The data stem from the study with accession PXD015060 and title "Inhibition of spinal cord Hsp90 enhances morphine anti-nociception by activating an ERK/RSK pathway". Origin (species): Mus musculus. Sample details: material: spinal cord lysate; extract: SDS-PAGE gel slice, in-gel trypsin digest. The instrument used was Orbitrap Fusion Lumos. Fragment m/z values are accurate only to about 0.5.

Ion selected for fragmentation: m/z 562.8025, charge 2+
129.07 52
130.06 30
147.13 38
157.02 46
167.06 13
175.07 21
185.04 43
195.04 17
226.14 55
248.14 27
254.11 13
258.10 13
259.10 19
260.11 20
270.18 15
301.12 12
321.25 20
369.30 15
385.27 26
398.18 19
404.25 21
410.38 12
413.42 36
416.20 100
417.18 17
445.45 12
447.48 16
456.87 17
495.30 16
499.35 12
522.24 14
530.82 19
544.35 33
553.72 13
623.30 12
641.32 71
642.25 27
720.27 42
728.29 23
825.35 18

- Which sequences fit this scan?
  [-17.0265]-QTSPSPKPATK
P(correct): 99%

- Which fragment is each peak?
  y1-H2O at 129.07 | y1 at 147.13 | a2 at 185.04 | b2-H2O at 195.04 | y2 at 248.14 | y3-H2O at 301.12 | y6²⁺ at 321.25 | y4-H2O at 398.18 | y8²⁺ at 413.42 | y4 at 416.20 | y4 13C at 417.18 | y9²⁺ at 456.87 | y5 at 544.35 | p-H2O²⁺ at 553.72 | y6-H2O at 623.30 | y6 at 641.32 | y6 13C at 642.25 | y7 at 728.29 | y8 at 825.35

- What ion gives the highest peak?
  m/z: 416.20 | Ion: y4 | Description: the last 4 residues (PATK), charge 1+

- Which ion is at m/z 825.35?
  m/z 825.35 represents y8, namely the last 8 residues (PSPKPATK), charge 1+.

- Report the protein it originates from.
  Adenylyl cyclase-associated protein 1 (Cap1, P40124), residues 305 to 315.